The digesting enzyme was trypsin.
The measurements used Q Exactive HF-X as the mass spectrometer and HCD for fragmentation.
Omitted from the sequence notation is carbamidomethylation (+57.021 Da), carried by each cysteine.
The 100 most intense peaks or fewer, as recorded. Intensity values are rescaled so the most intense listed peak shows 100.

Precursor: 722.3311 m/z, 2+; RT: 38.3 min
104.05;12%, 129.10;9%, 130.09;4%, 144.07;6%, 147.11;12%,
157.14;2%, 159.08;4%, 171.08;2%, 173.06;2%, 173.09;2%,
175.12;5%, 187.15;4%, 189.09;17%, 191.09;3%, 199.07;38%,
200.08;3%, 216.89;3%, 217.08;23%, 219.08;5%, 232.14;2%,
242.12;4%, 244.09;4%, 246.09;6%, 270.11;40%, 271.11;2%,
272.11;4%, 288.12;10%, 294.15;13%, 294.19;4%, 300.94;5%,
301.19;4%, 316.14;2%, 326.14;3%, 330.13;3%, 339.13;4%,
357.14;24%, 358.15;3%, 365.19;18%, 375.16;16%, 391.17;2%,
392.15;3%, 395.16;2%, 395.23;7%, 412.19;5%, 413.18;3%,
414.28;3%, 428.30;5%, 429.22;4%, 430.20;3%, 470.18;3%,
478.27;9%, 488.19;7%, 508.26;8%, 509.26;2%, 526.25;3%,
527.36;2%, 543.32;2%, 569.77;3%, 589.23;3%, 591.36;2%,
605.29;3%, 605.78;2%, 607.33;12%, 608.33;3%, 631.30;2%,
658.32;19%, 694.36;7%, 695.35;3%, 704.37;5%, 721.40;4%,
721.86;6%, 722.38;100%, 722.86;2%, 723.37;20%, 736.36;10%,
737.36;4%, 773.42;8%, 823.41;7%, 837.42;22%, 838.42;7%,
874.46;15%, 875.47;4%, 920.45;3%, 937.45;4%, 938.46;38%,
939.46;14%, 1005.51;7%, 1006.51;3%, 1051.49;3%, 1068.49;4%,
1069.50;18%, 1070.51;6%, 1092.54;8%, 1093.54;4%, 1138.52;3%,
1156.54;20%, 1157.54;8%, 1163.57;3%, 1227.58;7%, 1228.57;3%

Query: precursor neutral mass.
The m/z less the proton mass (1.00728), all multiplied by 2, is 1442.648 Da.

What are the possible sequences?
DTASMTTEELAM[+15.9949]K - very high, 99%

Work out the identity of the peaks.
| m/z | ion |
|---|---|
| 270.11 | b3-H2O |
| 199.07 | b2-H2O |
| 938.46 | y8 |
| 357.14 | b4-H2O |
| 217.08 | b2 |
| 837.42 | y7 |
| 1156.54 | y10 |
| 1069.50 | y9 |
| 365.19 | y3 |
| 189.09 | a2 |
| 375.16 | b4 |
| 874.46 | y8-CH4SO |
| 939.46 | y8 isotope |
| 294.15 | y2 |
| 147.11 | y1 |
| 104.05 | immonium M |
| 288.12 | b3 |
| 736.36 | y6 |
| 478.27 | y4 |
| 129.10 | y1-H2O |
| 1092.54 | y10-CH4SO |
| 773.42 | y7-CH4SO |
| 1157.54 | y10 isotope |
| 1005.51 | y9-CH4SO |
| 838.42 | y7 isotope |
| 488.19 | b5-H2O |
| 1227.58 | y11 |
| 1070.51 | y9 isotope |
| 219.08 | internal SM |
| 130.09 | y1-NH3 |
| 301.19 | y3-CH4SO |
| 159.08 | internal AS |
| 1093.54 | y10-CH4SO isotope |
| 875.47 | y8-CH4SO isotope |
| 737.36 | y6 isotope |
| 1138.52 | y10-H2O |
| 526.25 | y9-H2O 2+ |
| 589.23 | b6-H2O |
| 1163.57 | y11-CH4SO |
| 569.77 | y10-H2O 2+ |
| 920.45 | y8-H2O |
| 191.09 | internal SM-CO |
| 414.28 | y4-CH4SO |
| 605.29 | y11-H2O 2+ |
| 1051.49 | y9-H2O |
| 1006.51 | y9-CH4SO isotope |
| 200.08 | b2-H2O isotope |
| 271.11 | b3-H2O isotope |
| 543.32 | y5-CH4SO |
| 173.09 | internal TA |
| 605.78 | y11-NH3 2+ |
| 391.17 | internal TASM |

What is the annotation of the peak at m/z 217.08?
The peak at m/z 217.08 is b2: the first 2 residues (DT), charge 1+.

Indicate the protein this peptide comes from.
M3 family oligoendopeptidase (MX635_13160, A0AAW8RC27, Carnobacterium divergens), residues 556 to 568; the same sequence is also encoded elsewhere (other genes: 2).